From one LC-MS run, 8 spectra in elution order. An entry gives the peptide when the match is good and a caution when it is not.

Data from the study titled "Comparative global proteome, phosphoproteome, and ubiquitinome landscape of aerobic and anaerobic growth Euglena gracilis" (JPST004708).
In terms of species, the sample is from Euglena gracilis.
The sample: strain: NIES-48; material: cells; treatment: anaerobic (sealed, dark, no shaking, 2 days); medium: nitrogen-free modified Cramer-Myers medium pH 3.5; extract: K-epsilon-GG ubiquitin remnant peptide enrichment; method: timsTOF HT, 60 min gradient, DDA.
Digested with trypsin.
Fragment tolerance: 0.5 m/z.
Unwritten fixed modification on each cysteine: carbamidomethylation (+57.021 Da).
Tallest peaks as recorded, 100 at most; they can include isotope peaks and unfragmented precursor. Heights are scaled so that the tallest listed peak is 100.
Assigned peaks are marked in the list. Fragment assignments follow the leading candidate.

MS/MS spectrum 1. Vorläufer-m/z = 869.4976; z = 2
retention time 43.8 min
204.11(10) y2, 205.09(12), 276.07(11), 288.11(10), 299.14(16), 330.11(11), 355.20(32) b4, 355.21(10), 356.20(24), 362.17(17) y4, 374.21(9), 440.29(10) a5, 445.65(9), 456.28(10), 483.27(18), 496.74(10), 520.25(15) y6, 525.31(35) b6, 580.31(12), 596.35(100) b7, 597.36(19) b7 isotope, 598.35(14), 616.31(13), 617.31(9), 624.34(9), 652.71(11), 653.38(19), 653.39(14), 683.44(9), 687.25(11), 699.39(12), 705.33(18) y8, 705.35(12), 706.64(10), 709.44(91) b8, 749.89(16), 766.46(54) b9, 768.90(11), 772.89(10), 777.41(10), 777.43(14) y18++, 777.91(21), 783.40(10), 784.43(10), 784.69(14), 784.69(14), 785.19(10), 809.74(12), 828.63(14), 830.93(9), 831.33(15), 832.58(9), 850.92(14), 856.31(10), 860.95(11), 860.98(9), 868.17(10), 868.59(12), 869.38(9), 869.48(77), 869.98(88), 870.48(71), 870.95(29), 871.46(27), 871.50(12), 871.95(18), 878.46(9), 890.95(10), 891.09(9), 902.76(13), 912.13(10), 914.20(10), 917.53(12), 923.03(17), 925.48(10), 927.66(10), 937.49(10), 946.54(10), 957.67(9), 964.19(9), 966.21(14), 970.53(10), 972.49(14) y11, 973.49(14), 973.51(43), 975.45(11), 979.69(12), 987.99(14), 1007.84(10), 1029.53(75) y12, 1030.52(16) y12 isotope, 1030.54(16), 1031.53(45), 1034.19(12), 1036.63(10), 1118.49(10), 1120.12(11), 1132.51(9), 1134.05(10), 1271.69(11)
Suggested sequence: LAIGLGAIGPGIGQGTASGK
Estimated confidence: high, 99%
Modified residues: none
Residues the ladder does not order: L1-A2, I3-G4, L5-G6, P10-I12, G13-Q14, G15-T16, A17-S18, G19-K20

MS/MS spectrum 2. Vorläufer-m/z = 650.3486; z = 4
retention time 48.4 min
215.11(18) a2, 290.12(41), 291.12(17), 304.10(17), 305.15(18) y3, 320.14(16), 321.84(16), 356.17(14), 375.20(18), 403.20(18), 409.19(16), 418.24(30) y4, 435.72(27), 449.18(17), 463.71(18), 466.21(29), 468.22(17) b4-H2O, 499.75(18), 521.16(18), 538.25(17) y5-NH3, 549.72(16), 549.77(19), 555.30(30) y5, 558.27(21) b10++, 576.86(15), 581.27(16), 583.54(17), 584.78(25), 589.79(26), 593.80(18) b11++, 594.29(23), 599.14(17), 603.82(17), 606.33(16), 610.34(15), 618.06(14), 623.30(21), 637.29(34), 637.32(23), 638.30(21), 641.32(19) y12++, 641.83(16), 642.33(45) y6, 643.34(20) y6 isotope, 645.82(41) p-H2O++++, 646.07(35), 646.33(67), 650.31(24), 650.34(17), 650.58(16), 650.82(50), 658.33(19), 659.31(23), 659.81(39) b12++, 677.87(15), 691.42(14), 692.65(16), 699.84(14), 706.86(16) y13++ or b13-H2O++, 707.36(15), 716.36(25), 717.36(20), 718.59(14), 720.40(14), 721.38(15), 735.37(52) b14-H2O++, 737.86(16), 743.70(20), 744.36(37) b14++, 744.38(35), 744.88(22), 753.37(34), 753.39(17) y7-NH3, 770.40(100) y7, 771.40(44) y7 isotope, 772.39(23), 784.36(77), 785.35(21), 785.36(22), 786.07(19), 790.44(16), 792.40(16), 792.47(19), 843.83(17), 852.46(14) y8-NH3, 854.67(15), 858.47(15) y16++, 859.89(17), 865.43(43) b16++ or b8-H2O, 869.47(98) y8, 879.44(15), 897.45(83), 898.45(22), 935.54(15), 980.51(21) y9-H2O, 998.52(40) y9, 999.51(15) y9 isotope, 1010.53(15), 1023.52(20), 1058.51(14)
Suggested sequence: EIKN[+0.9840]GRLAMTAMLGLEVQSHITGK
Estimated confidence: low, 45%
Alternatives: EIKN[+0.9840]GRLAMTAMLGLEVQSHLTGK, low, 45%

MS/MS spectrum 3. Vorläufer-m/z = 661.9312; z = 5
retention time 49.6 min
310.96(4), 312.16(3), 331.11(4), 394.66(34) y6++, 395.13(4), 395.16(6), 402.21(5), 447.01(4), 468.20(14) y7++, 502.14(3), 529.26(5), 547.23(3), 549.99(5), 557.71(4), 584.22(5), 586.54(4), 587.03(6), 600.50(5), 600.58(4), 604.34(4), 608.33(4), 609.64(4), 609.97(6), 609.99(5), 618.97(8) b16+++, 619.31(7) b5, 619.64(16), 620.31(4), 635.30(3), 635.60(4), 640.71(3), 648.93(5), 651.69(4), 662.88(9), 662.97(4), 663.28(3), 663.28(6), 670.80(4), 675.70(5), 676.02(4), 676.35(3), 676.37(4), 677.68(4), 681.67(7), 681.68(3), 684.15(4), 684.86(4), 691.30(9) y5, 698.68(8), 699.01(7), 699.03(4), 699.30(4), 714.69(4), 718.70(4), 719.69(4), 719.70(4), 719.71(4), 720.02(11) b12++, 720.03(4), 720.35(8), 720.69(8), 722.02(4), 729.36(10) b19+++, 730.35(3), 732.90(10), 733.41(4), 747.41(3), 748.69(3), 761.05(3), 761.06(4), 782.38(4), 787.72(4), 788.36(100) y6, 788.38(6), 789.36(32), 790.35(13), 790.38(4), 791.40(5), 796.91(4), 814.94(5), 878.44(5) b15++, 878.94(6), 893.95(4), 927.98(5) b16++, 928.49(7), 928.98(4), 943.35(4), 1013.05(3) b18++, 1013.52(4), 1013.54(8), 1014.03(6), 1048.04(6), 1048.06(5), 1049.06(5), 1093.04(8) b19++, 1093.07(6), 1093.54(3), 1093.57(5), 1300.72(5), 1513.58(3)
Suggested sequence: YRVAQ[+0.9840]VIHGRWAM[+15.9949]LGVLGCWFPECINR
Estimated confidence: fairly high, 90%
Modified residues: deamidation on Q5 and oxidation on M13
Residues the ladder does not order: Y1-Q5, V6-A12, M13-G15, L17-G18, E23-R27

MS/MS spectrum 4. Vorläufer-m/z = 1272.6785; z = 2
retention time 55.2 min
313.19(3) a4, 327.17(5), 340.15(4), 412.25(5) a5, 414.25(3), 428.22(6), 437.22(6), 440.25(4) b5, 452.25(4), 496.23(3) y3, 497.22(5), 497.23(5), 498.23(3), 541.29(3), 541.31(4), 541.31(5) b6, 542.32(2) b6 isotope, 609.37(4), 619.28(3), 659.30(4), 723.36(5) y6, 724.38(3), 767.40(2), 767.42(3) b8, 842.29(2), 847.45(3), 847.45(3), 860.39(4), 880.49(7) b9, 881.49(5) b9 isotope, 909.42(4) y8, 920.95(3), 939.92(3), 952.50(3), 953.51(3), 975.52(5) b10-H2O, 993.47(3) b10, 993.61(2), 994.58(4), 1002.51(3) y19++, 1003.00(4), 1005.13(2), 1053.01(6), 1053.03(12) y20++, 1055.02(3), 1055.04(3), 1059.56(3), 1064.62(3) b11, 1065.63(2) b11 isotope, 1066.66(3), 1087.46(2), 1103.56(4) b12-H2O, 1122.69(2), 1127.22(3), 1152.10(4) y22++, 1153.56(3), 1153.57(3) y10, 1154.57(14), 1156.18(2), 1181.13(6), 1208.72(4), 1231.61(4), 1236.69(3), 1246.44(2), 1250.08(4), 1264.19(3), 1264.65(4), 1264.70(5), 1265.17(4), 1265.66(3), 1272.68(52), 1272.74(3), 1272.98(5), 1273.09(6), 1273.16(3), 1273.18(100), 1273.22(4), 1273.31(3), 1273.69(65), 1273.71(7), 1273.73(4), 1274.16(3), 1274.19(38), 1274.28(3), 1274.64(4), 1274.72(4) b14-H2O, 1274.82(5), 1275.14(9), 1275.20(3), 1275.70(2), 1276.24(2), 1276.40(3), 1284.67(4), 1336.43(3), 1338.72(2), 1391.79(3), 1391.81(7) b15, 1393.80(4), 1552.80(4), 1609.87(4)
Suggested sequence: ALGVVTPELLAGNGVPFGEGAVWYK
Estimated confidence: high, 99%
Modified residues: none
Residues the ladder does not order: A1-G3, P7-E8, G12-V15, P16-F17, G18-E19, G20-V22, W23-K25

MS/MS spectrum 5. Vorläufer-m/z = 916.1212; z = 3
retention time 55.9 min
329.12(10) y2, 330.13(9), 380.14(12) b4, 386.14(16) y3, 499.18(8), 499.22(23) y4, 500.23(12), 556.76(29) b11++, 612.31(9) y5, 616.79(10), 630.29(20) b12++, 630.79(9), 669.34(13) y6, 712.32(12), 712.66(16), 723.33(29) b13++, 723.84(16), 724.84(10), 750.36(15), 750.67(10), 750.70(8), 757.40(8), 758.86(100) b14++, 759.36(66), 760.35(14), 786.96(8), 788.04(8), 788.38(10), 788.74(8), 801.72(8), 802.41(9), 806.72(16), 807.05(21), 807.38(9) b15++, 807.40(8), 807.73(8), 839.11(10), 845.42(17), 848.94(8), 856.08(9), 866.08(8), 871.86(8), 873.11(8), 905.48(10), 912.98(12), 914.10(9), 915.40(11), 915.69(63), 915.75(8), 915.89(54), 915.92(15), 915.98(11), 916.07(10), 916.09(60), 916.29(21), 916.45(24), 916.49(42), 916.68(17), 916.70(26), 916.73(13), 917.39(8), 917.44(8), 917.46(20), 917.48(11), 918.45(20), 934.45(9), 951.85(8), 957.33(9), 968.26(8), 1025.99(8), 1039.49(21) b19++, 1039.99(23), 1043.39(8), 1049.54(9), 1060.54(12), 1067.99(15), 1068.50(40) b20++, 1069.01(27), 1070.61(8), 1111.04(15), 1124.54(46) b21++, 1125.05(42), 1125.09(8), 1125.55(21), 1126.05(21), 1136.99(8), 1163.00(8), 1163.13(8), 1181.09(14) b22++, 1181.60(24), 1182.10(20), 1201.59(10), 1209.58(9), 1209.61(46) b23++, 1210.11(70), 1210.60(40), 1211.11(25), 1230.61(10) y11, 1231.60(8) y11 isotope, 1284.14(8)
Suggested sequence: AGHNPIHSLNAFWAPYSDVGLLGFY
Estimated confidence: fairly high, 90%
Modified residues: none
Residues the ladder does not order: A1-N4, P5-A11, Y16-V19, F24-Y25

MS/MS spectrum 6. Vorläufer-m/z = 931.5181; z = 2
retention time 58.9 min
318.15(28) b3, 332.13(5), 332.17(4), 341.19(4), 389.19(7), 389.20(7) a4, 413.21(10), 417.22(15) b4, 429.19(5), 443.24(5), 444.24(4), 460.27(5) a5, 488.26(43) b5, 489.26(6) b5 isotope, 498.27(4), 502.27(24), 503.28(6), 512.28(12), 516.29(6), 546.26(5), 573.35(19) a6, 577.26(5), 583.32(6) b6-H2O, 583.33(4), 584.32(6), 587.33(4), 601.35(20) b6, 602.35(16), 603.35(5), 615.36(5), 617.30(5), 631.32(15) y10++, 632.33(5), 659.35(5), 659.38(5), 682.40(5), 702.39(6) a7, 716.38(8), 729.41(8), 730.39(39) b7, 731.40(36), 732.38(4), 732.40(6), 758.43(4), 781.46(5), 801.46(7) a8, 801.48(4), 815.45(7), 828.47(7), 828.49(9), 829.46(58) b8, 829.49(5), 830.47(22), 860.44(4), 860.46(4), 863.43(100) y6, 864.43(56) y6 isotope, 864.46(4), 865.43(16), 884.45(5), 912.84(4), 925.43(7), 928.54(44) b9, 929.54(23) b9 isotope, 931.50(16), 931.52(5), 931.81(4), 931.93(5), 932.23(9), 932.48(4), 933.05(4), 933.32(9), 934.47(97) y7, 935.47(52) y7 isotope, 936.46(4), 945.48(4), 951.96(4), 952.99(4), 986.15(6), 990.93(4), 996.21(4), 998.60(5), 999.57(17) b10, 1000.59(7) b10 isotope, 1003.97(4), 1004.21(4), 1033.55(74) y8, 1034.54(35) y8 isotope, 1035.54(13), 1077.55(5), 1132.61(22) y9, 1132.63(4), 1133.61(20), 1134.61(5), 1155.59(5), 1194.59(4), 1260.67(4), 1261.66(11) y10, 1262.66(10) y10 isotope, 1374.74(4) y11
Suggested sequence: FAVVALQ[+0.9840]VVAPLEYWR
Estimated confidence: high, 98%
Modified residues: deamidation on Q7
Residues the ladder does not order: F1-V3, P11-R16

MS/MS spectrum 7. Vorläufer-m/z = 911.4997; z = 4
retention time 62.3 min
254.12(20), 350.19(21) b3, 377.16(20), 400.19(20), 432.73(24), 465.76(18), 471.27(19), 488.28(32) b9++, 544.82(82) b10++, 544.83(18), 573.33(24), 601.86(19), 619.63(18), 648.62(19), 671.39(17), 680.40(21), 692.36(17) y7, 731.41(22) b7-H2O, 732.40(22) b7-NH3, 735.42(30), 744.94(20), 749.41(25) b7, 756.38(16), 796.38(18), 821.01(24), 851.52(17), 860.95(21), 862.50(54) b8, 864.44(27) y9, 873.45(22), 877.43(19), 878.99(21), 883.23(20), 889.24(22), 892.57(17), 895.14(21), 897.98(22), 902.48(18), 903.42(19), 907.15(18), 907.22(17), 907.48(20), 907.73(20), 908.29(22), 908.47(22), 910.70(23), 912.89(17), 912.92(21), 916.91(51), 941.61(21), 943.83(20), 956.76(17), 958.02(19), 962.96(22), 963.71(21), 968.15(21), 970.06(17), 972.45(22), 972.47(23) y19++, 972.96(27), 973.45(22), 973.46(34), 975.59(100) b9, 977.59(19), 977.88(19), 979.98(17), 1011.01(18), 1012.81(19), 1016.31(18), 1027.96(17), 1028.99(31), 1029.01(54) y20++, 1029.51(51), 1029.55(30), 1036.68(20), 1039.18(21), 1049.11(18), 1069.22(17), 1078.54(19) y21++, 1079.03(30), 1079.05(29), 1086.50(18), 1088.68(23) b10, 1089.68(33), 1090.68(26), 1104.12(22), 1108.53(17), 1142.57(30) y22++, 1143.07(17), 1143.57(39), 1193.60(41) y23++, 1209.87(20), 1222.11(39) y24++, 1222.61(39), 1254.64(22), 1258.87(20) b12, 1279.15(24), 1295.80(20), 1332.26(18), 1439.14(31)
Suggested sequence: LVHAQSILLILGTQVLLM[+15.9949]GAAEAYRTGN[+0.9840]GLGNFGK
Estimated confidence: fairly high, 85%
Alternatives: none of these, very low, 15%
Modified residues: oxidation on M18 and deamidation on N28
Residues the ladder does not order: L1-H3, A4-I7, L17-T26, G27-N28, G29-K35

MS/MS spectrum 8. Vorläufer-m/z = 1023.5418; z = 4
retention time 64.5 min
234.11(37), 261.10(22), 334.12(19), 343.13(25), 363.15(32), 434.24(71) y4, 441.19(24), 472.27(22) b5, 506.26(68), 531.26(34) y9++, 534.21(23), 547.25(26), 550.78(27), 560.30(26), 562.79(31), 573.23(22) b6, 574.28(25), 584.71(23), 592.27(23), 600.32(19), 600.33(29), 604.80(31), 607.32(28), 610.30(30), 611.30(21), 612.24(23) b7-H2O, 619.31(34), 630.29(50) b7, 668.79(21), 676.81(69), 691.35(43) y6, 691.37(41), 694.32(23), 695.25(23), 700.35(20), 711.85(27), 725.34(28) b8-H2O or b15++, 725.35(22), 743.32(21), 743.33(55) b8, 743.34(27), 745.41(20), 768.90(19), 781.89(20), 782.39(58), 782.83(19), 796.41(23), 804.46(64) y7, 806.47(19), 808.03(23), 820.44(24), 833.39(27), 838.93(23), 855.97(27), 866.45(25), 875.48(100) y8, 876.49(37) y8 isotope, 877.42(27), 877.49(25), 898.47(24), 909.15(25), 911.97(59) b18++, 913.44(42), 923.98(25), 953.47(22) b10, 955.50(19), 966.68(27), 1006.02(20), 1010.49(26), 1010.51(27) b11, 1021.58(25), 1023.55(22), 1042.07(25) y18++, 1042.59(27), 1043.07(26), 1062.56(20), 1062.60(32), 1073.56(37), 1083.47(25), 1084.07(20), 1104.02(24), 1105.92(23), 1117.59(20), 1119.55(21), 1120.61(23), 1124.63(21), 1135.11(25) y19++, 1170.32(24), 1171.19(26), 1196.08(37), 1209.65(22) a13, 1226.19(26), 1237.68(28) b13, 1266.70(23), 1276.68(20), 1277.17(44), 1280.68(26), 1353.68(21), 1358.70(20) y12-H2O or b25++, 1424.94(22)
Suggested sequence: LN[+0.9840]GEGTGLPLGINDPILFWVM[+15.9949]LTVFTTIWALWATSVK
Estimated confidence: medium, 80%
Alternatives: none of these, very low, 20%